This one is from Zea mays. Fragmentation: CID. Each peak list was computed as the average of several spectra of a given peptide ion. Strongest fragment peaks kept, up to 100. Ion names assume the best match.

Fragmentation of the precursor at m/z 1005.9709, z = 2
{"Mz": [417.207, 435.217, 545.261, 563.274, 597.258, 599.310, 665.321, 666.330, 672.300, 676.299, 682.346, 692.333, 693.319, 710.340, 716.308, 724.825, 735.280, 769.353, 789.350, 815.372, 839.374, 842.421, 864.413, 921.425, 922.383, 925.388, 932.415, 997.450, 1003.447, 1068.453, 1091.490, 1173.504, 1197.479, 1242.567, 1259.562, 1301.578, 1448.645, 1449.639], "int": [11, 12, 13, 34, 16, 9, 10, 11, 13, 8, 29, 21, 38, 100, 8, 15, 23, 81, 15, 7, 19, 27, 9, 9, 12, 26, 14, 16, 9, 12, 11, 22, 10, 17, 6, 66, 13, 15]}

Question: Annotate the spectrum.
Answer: 672.300 -> y6 | 769.353 -> y7 | 932.415 -> y8 | 1003.447 -> y9 | 1301.578 -> y13 | 1448.645 -> y14 | 724.825 -> y14²⁺ | 839.374 -> y16²⁺ | 435.217 -> b4 | 563.274 -> b5 | 710.340 -> b6 | 864.413 -> b8 | 921.425 -> b9 | 1242.567 -> b12 | 716.308 -> y14-NH3²⁺ | 417.207 -> b4-H2O | 545.261 -> b5-H2O | 692.333 -> b6-H2O | 693.319 -> b6-NH3 | 682.346 -> a6 | 997.450 -> precursor-NH3²⁺ | 1449.639 -> y14 M+1

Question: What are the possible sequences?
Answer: YGITQFPGGSAYPYGYGGR
Est. probability: 0.99

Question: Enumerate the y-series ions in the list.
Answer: y6, y7, y8, y9, y13, y14 and y16.

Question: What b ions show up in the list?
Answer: b4, b5, b6, b8, b9 and b12.